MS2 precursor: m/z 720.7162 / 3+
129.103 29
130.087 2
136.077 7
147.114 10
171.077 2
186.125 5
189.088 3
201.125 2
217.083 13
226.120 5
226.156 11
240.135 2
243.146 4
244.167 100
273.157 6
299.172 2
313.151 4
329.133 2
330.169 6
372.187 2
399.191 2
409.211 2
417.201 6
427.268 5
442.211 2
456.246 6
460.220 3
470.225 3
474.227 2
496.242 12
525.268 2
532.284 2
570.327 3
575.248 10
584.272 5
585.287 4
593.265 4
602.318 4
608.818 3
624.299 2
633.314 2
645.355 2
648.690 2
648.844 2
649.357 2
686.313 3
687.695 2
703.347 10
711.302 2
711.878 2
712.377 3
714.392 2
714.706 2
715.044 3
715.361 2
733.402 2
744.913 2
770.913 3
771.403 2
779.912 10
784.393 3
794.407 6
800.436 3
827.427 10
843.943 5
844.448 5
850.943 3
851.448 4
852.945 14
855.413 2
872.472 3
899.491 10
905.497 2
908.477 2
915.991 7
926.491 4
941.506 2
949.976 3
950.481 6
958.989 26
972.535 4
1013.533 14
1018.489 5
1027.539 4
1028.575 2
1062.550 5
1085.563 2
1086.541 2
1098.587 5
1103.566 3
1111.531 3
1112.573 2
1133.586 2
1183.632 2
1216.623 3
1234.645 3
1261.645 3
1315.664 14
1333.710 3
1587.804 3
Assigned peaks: 129.103 [y1-H2O+]; 130.087 [y1-NH3+]; 136.077 [Y immonium]; 147.114 [y1+]; 186.125 [internal GK]; 189.088 [a2+]; 201.125 [internal IS]; 217.083 [b2+]; 226.156 [y2-H2O+]; 243.146 [internal NK]; 244.167 [y2+]; 273.157 [internal SGK]; 330.169 [b3+]; 372.187 [internal NKE]; 399.191 [b4-H2O+]; 417.201 [b4+]; 456.246 [y4+]; 470.225 [internal KEPD]; 474.227 [b5+]; 532.284 [internal PTVYA]; 585.287 [y5+]; 602.318 [b6+]; 608.818 [b12-H2O++]; 648.690 [y18+++]; 714.706 [prec-H2O+++]; 715.044 [prec-NH3+++]; 715.361 [b14-H2O++]; 770.913 [y14-H2O++]; 771.403 [y14-NH3++]; 779.912 [y14++]; 827.427 [y7+]; 843.943 [y15++]; 844.448 [b16-NH3++]; 852.945 [b16++]; 872.472 [y16++]; 899.491 [b9+]; 908.477 [y8-H2O+]; 915.991 [y17++]; 926.491 [y8+]; 949.976 [b18-H2O++]; 950.481 [b18-NH3++]; 958.989 [b18++]; 972.535 [y18++]; 1027.539 [y9+]; 1062.550 [b10+]; 1098.587 [y10+]; 1133.586 [b11+]; 1216.623 [b12-H2O+]; 1234.645 [b12+]; 1261.645 [y11+]; 1333.710 [b13+]
Ranking:
#1 TDISGKPTVYATVNKEPDPK | 99%
Mods: none
Formula: C95H154N24O33
Calculated mass: 2159.1110 Da
Matched intensity: 68%

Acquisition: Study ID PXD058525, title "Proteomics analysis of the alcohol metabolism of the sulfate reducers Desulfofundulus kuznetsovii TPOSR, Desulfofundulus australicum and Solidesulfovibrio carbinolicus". Recorded for this sample: material: cells; genotype: wild type; treatment: electron donor: methanol; dose: 20 mM; medium: sulfate basal medium with cobalt and vitamin B12; time: mid-exponential phase. The protein sample was treated with trypsin for digestion. Which instrument and fragmentation? Orbitrap Exploris 480 and HCD.